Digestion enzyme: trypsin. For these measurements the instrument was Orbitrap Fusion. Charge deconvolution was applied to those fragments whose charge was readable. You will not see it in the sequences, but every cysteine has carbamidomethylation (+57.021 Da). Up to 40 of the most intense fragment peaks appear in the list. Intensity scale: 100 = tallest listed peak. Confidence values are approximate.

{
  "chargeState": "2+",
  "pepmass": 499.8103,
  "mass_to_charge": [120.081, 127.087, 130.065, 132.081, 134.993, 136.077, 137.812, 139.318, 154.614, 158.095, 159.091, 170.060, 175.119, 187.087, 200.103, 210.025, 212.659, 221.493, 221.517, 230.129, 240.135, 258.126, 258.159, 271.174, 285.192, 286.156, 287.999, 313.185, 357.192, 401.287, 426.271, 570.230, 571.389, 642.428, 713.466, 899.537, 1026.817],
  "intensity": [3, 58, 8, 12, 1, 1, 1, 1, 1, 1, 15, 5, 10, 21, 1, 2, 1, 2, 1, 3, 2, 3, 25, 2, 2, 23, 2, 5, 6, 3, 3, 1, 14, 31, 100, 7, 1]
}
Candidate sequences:
1) VWAAGLIIR (high, 99%)
Mods: none | Mass error: -1.2 ppm | Cleavages seen: 6 of 8 | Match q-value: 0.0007 | Residues the ladder does not order: G5-L6
Peak assignments: 158.095 [y1-NH3]; 159.091 [W immonium]; 175.119 [y1]; 200.103 [int. AAG]; 230.129 [int. WA-CO]; 258.126 [int. WA]; 258.159 [a2]; 271.174 [y2-NH3]; 286.156 [b2]; 313.185 [int. AAGL]; 357.192 [b3]; 401.287 [y3]; 571.389 [y5]; 642.428 [y6]; 713.466 [y7]; 899.537 [y8]